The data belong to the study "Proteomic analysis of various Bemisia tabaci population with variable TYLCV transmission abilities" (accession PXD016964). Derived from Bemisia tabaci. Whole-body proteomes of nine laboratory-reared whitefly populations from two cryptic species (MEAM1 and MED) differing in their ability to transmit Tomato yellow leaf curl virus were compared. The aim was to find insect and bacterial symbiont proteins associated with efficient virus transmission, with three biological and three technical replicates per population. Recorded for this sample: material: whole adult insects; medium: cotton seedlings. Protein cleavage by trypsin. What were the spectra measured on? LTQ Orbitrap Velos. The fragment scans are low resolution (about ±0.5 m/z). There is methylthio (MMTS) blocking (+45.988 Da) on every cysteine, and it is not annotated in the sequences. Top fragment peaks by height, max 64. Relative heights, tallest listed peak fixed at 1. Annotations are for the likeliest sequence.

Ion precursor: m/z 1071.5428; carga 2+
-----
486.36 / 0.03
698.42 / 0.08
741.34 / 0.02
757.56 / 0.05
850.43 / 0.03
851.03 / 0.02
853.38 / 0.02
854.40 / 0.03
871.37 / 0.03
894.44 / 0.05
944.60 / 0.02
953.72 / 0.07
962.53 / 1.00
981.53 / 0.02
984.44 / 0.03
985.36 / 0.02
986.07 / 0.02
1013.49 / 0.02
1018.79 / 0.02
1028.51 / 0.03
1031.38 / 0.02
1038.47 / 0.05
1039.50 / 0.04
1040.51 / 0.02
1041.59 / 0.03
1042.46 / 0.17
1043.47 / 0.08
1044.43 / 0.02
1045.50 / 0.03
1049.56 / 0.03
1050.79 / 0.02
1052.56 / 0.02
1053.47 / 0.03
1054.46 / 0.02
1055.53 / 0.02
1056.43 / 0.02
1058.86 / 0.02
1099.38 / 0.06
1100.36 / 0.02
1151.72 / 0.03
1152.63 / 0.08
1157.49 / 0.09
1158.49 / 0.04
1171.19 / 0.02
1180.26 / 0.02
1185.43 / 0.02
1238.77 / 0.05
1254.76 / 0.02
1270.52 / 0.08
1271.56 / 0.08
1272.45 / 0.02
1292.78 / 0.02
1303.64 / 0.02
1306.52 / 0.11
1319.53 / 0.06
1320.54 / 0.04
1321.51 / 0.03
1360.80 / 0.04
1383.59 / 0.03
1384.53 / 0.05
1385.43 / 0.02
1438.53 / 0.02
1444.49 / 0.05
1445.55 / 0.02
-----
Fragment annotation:
y4 486.36
y6 +PD 698.42
y8 +PV 894.44
y9 +S 981.53
y10 +G 1038.47
y11 +F 1185.43
y18++ 962.53
b8-NH3 853.38
y10 iso1 1039.50
Match: AFPPLNETSFGSPVPDTPIR [probable, 90%]
Modifications: none; Formula: C98H148N24O30; Precursor mass error: -3.9 ppm; From protein: Small ribosomal subunit protein mS23 (BEMITA_LOCUS6846, A0A9P0AB82); Protein positions: 39-58; Taxon: Bemisia tabaci; Precursor neutral mass: 2141.071 Da